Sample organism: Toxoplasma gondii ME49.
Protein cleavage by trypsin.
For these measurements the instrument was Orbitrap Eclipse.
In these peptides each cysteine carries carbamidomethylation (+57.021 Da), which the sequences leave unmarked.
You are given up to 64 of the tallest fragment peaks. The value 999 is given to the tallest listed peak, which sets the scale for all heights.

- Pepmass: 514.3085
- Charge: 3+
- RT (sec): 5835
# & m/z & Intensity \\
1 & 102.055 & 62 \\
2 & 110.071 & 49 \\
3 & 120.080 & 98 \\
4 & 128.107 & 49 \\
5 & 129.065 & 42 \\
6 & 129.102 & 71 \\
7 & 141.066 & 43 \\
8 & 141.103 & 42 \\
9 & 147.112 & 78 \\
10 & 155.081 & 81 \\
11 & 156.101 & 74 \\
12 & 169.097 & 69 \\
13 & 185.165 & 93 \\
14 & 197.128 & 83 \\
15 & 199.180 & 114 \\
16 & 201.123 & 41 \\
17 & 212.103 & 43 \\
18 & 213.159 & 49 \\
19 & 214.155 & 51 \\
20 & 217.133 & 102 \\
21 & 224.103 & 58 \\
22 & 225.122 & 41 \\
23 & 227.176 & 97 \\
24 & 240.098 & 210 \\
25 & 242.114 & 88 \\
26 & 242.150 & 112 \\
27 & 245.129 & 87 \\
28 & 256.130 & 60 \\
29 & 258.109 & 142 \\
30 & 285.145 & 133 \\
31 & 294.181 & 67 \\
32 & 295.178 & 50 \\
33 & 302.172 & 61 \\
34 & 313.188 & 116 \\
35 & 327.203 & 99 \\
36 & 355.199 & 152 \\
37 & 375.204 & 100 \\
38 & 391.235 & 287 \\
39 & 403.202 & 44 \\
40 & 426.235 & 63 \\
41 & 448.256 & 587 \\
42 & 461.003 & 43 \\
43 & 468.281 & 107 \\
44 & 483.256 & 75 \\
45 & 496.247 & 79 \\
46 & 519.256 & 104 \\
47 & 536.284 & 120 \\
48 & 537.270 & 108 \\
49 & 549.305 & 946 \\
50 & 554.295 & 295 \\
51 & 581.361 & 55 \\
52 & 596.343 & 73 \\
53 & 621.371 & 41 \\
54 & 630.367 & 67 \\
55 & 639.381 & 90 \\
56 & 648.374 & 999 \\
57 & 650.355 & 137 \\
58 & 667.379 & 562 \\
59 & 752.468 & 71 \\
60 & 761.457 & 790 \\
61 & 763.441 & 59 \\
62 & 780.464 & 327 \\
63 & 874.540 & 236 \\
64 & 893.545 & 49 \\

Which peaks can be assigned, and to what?
y(1) +K 147.112
y(2) +F 294.181
y(3) +P 391.235
y(4) +G 448.256
y(5) +T 549.305
y(6) +V 648.374
y(7) +L 761.457
y(8) +L 874.540
b(2) +QL 242.150
b(3) +A 313.188
b(6) +PSG 554.295
b(7) +L 667.379
b(8) +L 780.464
b(9) +L 893.545
y(1)-H2O 129.102
y(6)-H2O 630.367
b(2)-NH3 225.122
b(3)-H2O 295.178
b(6)-H2O 536.284
b(6)-NH3 537.270
b(7)-NH3 650.355
b(8)-NH3 763.441
a(2) 214.155
a(7) 639.381
a(8) 752.468
int AP-CO 141.103
int GP 155.081
int AP 169.097
int LV-CO 185.165
int LL-CO 199.180
int VT 201.123
int LV 213.159
int PF-CO 217.133
int PSG-H2O 224.103
int LL 227.176
int PSG 242.114
int PF 245.129
int APS 256.130
int PSGL 355.199
int TGPF 403.202
int PSGLL 468.281
Imm-F 120.080

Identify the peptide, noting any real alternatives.
QLAPSGLLLVTGPFK
How sure: 99%

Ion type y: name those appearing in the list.
y1, y2, y3, y4, y5, y6, y7 and y8.

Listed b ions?
b2, b3, b6, b7, b8 and b9.

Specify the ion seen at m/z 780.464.
The signal at m/z 780.464 corresponds to b(8), namely the first 8 residues (QLAPSGLL), charge 1+.

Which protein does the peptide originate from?
Ribosomal protein RPL6 (RPL6, S8EXW9), residues 152 to 166.